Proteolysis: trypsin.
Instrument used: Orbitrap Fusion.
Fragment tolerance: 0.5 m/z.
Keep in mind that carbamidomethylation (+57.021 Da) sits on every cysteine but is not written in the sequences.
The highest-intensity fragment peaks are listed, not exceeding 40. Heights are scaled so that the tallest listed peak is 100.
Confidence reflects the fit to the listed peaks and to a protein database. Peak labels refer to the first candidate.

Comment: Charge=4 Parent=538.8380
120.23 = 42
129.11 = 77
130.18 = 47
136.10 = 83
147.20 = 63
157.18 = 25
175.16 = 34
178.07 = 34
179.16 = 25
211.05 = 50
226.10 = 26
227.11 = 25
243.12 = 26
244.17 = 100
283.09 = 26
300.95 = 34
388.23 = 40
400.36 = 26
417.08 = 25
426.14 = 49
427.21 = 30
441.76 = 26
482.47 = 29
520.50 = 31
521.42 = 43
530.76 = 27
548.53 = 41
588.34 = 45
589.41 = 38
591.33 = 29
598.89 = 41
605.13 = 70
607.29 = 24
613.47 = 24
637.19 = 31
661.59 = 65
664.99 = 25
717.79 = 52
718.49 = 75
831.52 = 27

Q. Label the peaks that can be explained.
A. 147.20 = y1 +K | 548.53 = y9++ | 605.13 = y10++ +L | 661.59 = y11++ +L | 441.76 = y11+++ | 718.49 = b6 | 831.52 = b7 +L | 598.89 = b15+++ | 129.11 = a1 or y1-H2O | 136.10 = Y immonium

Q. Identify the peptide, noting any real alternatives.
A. RLGVYELLLKVRPQQLVK [99%]

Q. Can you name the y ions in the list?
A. y1, y9, y10 and y11.

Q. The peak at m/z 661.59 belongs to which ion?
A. m/z 661.59: y11++, the last 11 residues (LLKVRPQQLVK), charge 2+.

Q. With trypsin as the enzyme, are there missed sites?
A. 2 altogether: after R1 and K10.